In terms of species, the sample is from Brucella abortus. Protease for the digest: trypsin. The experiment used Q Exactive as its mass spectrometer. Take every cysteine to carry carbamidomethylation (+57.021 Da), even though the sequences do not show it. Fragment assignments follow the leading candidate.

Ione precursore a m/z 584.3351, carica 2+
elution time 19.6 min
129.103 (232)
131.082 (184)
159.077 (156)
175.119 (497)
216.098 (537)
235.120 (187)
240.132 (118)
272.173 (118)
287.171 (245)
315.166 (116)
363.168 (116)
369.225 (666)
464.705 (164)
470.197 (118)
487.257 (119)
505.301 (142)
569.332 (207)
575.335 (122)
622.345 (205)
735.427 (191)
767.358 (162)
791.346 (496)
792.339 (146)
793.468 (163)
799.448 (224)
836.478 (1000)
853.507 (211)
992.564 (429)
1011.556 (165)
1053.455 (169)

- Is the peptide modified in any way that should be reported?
  None.

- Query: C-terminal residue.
  Arginine, R.

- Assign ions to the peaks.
  175.119,y1 +R
272.173,y2 +P
369.225,y3 +P
853.507,y7
505.301,y9 2+ +GV
159.077,b2 +SA
216.098,b3 +G
315.166,b4 +V
799.448,b8
622.345,y5-NH3
735.427,y6-NH3
836.478,y7-NH3
992.564,y9-NH3
131.082,a2
287.171,a4
575.335,parent-H2O 2+

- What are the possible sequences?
  SAGVTINRPPR [almost certain, 99%]

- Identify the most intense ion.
  The ion observed at m/z 836.478 is y7-NH3. It represents the last 7 residues (TINRPPR), charge 1+ after loss of ammonia.

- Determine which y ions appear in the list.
  y1, y2, y3, y7 and y9.

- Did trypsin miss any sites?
  No missed sites.